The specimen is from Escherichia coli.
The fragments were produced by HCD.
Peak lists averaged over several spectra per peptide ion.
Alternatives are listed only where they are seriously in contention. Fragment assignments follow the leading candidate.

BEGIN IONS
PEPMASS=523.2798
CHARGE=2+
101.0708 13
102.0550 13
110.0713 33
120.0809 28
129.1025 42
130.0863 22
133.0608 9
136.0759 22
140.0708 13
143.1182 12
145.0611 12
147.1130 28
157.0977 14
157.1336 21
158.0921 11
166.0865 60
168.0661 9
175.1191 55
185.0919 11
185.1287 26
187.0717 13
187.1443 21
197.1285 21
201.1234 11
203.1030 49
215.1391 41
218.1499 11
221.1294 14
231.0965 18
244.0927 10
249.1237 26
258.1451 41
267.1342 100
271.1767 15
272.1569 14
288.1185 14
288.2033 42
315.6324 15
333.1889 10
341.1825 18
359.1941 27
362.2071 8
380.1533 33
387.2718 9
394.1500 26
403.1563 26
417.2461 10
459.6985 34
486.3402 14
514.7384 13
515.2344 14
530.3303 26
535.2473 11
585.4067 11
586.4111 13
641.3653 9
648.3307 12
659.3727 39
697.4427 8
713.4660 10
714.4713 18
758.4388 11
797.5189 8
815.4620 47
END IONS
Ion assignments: 175.1191 y1, 288.2033 y2, 417.2461 y3, 530.3303 y4, 659.3727 y5, 758.4388 y6, 815.4620 y7, 231.0965 b2, 288.1185 b3, 158.0921 y1-NH3, 271.1767 y2-NH3, 641.3653 y5-H2O, 203.1030 a2, 102.0550 imm. E
Best candidate: TQ(+0.98)GVELEIR (confidence 99%)
Mods: deamidation on Q2
Explained intensity: 26%
From protein: Outer membrane lipoprotein SlyB (slyB, P0A905)
Residues: 109-117
Order taken from the database: T1-Q2